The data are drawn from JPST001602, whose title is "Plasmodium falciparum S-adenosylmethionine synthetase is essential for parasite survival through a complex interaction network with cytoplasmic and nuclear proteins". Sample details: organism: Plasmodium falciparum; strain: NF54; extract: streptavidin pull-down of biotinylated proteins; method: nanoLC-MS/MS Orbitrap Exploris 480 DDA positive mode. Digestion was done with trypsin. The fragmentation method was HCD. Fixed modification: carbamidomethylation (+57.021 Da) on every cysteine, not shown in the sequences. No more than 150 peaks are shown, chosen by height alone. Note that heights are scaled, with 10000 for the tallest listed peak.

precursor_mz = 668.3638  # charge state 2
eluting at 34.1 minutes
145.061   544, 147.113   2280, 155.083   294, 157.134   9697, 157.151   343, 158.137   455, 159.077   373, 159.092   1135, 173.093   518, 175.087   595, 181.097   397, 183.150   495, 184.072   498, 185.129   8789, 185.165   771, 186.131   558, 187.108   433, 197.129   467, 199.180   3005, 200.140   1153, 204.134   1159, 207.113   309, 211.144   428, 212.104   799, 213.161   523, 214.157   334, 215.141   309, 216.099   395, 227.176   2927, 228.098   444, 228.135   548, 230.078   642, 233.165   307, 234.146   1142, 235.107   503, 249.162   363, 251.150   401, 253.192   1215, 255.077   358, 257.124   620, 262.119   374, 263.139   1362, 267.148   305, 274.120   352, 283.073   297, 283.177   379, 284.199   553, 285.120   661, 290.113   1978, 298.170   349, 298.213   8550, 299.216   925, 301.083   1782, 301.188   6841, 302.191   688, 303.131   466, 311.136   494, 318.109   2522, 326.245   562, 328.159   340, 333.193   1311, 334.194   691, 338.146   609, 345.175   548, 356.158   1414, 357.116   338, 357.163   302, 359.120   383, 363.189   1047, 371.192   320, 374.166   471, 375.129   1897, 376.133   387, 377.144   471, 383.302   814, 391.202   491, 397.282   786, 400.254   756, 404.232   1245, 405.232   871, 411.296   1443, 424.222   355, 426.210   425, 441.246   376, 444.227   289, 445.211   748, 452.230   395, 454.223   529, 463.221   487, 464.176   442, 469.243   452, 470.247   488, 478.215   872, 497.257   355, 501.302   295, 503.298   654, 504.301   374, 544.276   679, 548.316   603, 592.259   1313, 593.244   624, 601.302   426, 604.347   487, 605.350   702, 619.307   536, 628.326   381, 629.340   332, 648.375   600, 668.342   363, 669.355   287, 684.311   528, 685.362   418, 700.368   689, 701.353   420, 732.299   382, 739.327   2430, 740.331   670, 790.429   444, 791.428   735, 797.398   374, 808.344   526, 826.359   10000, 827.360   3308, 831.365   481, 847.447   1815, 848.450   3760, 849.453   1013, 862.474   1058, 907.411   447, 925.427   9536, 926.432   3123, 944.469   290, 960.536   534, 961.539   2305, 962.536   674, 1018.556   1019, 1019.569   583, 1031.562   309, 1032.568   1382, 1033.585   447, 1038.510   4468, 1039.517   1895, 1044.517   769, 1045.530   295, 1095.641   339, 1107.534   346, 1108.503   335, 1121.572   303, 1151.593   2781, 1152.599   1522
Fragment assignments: y1 +K 147.11, y2 +S 234.15, y3 +E 363.19, y4 +D 478.22, y5 +N 592.26, y6 +F 739.33, y7 +S 826.36, y8 +V 925.43, y8++ 463.22, y9 +L 1038.51, y10 +L 1151.59, b2 +AI 185.13, b3 +L 298.21, b4 +L 411.30, y3-H2O 345.18, y7-H2O 808.34, y8-H2O 907.41, a2 157.13, a4 383.30, LV-CO internal 185.17, VS internal 187.11, IL-CO internal 199.18, SF-CO internal 207.11, LV internal 213.16, IL internal 227.18, ND internal 230.08, SF internal 235.11, FN internal 262.12, LLV internal 326.25, NDE internal 359.12, FND internal 377.14, SFND internal 464.18, a2 M+1 158.14, b2 M+1 186.13, b3 M+1 299.22, y6 M+1 740.33, y7 M+1 827.36, y8 M+1 926.43, y9 M+1 1039.52, y10 M+1 1152.60
First choice: AILLVSFNDESK (very strong, 99%)
Elemental formula: C60H98N14O20; Monoisotopic mass: 1334.7082 Da; Share of listed intensity explained: 53%; Measured neutral mass: 1334.713 Da